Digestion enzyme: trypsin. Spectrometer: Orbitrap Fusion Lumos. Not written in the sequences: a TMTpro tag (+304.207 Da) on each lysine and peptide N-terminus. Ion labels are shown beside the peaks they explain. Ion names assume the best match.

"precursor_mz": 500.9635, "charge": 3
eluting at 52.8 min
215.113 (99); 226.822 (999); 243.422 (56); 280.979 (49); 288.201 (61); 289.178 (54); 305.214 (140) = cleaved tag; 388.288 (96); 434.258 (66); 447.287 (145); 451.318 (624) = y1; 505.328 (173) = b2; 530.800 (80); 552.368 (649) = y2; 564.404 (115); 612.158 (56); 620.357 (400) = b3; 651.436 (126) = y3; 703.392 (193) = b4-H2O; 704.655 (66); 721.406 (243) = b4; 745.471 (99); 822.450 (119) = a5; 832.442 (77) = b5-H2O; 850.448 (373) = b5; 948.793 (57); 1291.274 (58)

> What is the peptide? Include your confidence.
SLDTEVTK (very strong)

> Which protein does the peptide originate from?
Molecular chaperone, Hsp70 family (hsp, Q6MI83), residues 116 to 123.